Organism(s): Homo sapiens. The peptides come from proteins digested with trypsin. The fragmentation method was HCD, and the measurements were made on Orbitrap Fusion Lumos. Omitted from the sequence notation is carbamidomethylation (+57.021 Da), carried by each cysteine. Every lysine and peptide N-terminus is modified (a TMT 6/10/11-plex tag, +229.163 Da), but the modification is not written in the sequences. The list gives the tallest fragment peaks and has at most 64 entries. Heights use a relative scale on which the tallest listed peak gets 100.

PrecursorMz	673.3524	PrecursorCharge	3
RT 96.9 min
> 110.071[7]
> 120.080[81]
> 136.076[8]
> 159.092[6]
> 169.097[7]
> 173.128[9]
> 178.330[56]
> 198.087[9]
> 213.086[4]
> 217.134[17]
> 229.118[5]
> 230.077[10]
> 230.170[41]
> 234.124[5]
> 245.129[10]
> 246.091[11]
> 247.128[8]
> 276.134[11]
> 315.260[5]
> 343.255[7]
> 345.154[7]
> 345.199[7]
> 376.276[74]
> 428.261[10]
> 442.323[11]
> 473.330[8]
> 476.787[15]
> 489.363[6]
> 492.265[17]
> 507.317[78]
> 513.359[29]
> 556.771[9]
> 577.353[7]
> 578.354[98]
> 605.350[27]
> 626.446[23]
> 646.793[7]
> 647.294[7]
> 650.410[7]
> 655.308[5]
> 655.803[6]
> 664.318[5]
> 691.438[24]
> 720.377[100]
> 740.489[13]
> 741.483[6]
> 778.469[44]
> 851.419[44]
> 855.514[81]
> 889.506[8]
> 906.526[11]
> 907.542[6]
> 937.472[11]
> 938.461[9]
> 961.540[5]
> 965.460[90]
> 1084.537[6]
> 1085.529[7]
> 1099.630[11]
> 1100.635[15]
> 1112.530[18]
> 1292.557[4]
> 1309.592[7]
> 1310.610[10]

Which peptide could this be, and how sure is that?
DFLDMNFQSLAMK (99%)

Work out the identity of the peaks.
120.080 (immonium F) | 229.118 (int(LD)) | 230.170 (intact tag) | 246.091 (int(MN)) | 276.134 (int(FQ)) | 345.199 (b1) | 376.276 (y1) | 492.265 (b2) | 507.317 (y2) | 577.353 (a3) | 578.354 (y3) | 605.350 (b3) | 691.438 (y4) | 720.377 (b4) | 778.469 (y5) | 851.419 (b5) | 889.506 (y6-17) | 906.526 (y6) | 937.472 (a6) | 965.460 (b6) | 1084.537 (a7) | 1112.530 (b7)

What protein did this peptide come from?
RelA-associated inhibitor (PPP1R13L, Q8WUF5), residues 11 to 23.

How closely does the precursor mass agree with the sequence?
The calculated value is m/z 673.3546, and the resulting error is -3.2 ppm.

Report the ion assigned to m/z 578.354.
The peak at m/z 578.354 is y3: the last 3 residues (AMK), charge 1+.

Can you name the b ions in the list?
b1, b2, b3, b4, b5, b6 and b7.